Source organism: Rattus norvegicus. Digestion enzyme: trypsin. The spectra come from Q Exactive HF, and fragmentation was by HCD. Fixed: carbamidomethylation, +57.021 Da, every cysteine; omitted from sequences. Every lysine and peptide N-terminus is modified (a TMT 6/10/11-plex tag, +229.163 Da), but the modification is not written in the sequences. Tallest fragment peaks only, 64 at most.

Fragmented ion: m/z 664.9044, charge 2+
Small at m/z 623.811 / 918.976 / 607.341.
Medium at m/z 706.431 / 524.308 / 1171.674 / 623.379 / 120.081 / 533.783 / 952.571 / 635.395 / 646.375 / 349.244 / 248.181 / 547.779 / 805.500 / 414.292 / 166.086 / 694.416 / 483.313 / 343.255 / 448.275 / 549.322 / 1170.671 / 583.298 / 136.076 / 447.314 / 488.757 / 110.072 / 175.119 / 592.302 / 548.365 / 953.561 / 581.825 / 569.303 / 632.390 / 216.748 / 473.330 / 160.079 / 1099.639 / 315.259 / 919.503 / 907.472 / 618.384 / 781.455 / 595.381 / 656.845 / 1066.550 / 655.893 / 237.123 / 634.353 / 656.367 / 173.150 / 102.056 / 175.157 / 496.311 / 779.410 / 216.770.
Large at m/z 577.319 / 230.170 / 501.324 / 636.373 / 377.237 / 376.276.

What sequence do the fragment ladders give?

The precursor ion (m/z 664.9044, charge 2+) has a neutral mass of 1327.794 Da.

The y-ion series, read from the C-terminus, with a start of 19.018 (water plus a proton):
y1 376.276: +357.258 = K(+229.16)
y2 447.314: +71.038 = A
y3 548.365: +101.051 = T
y4 635.395: +87.030 = S
y5 706.431: +71.036 = A
y6 805.500: +99.069 = V
y7 952.571: +147.071 = F
Remaining mass between the last y ion and MH+: 376.23 = F with the terminal +229.16

Start at 1.007 (a proton) and follow the b series from the N-terminus:
b1 377.237: +376.230 = F with the terminal +229.16
b2 524.308: +147.071 = F
b3 623.379: +99.071 = V
b4 694.416: +71.037 = A
b5 781.455: +87.039 = S
Mass difference, last b ion to MH+ minus H2O: 529.34 = a gap, left open

The peptide comes out as FFVASTAK, calculated mass 1327.791 Da.

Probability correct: 0.99
Fragment ions: 376.276 y1, 447.314 y2, 548.365 y3, 635.395 y4, 706.431 y5, 805.500 y6, 952.571 y7, 377.237 b1, 524.308 b2, 623.379 b3, 694.416 b4, 781.455 b5, 349.244 a1, 496.311 a2, 595.381 a3, 655.893 precursor-H2O++, 120.081 imm F, 230.170 whole tag